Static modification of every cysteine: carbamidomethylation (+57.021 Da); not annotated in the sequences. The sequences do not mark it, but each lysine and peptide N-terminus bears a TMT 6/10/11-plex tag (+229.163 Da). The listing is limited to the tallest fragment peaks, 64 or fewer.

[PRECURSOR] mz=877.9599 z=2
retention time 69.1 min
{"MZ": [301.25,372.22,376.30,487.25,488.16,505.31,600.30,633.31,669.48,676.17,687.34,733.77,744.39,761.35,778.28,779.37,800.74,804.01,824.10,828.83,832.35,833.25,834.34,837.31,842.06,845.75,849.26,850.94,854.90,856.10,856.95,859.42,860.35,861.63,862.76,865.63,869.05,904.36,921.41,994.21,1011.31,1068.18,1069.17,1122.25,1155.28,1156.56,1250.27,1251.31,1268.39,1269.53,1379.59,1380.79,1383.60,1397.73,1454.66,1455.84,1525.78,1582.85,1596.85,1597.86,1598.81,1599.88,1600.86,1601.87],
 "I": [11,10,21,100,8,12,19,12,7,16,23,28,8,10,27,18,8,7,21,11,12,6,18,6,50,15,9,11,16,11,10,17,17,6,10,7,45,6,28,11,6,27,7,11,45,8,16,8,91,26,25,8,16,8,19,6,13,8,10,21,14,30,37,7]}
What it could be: {"AADLSFCQQEK": 0.99}
Theoretical neutral mass: 1753.9075 Da
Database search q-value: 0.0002
Source protein: Thrombospondin type-1 domain-containing protein 7A (THSD7A, Q9UPZ6)
Residues: 337-347
Order not fixed by the main ion series: none
Fragment assignments: {"487.25": "b3", "1268.39": "y8", "869.05": "p-18(2+)", "1155.28": "y7", "921.41": "y5", "1269.53": "y8 isotope", "1379.59": "b10", "687.34": "b5", "376.30": "y1", "1454.66": "y10", "600.30": "b4", "834.34": "b6", "1383.60": "y9", "633.31": "y3", "505.31": "y2", "301.25": "b1", "761.35": "y4", "372.22": "b2", "488.16": "b3 isotope", "744.39": "y4-17", "669.48": "b5-18", "904.36": "y5-17", "1455.84": "y10 isotope"}

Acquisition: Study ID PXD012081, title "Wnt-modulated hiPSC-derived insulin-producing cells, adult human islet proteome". Origin (species): Homo sapiens. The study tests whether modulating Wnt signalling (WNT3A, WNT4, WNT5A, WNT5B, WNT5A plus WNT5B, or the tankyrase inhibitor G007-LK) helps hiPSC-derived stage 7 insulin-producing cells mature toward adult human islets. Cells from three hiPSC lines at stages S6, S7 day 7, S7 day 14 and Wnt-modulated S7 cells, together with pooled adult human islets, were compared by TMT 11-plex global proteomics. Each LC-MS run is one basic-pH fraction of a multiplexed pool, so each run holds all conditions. Experimental condition: run type: fraction series; material: hiPSC-derived pancreatic endocrine cells and adult pancreatic islets (mixed in TMT pool); extract: basic pH reversed-phase peptide fraction. The enzyme used for digestion was trypsin. For these measurements the instrument was Orbitrap Fusion and fragmentation was done by CID. Fragments were measured at unit resolution, so match them within 0.5 m/z.